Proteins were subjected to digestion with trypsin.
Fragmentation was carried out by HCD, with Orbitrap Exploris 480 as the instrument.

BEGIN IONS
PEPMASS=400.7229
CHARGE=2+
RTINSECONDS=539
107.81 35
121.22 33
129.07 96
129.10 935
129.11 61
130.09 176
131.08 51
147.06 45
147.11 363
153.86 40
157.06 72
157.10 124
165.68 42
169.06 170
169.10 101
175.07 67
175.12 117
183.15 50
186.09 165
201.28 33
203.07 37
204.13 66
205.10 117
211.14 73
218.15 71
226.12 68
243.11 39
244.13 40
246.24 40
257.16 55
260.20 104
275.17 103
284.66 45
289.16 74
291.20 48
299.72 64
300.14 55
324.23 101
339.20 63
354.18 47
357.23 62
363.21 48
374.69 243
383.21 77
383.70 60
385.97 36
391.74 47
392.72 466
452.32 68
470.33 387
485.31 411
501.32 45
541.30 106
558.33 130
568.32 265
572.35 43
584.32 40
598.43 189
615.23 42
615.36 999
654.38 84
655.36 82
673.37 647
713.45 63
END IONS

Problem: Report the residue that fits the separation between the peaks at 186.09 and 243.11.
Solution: Measured gap 57.02 versus residue mass 57.02: a match to glycine (G).

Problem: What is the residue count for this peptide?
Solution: 8 residues.

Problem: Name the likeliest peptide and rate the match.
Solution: GQGGVINR
Match probability: 0.98
Also possible: none

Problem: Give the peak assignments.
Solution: 175.12 y1 | 289.16 y2 | 501.32 y4 | 558.33 y5 | 615.36 y6 | 186.09 b2 | 243.11 b3 | 169.06 b2-NH3 | 129.11 Imm-R
Probably mixed in: SDKPLLK, 2+, precursor 400.75. Ions: 147.11 y1 | 203.07 b2 | 260.20 y2 | 470.33 y4 | 541.30 b5 | 598.43 y5 | 654.38 b6 | 713.45 y6